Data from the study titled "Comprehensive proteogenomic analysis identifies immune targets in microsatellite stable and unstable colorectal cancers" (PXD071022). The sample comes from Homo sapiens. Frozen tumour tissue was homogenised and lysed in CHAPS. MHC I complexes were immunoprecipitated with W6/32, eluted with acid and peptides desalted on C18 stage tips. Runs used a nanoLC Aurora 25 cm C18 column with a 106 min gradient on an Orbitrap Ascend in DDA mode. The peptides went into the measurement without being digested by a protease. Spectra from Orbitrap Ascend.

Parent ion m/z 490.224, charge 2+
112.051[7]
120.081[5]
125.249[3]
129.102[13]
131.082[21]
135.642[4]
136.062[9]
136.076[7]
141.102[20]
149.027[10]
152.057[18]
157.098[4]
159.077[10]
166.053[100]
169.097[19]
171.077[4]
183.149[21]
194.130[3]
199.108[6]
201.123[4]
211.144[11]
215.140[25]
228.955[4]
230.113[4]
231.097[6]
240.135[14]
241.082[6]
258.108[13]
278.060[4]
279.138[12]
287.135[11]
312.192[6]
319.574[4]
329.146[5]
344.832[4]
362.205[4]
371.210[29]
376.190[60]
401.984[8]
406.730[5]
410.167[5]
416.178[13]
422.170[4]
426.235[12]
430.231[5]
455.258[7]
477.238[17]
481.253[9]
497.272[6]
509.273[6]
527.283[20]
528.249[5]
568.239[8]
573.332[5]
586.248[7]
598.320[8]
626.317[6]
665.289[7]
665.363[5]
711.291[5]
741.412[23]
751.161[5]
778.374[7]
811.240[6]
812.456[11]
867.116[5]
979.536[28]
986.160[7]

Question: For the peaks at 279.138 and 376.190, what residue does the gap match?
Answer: A residue mass of 97.053, that of proline (P), matches the observed gap of 97.052.

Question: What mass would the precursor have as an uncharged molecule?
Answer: 978.433 Da [(m/z − 1.00728) × 2].

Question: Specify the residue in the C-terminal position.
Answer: Residue: methionine (M).

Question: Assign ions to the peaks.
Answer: 131.082 a2 | 159.077 b2 | 166.053 y1 | 215.140 y2-CH4SO | 279.138 y2 | 287.135 b3 | 312.192 y3-CH4SO | 329.146 internal-AQE | 376.190 y3 | 416.178 b4 | 477.238 y4 | 586.248 b6-H2O

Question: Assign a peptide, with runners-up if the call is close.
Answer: SAQESTPIM[Oxidation] [99%]

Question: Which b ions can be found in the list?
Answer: b2, b3 and b4.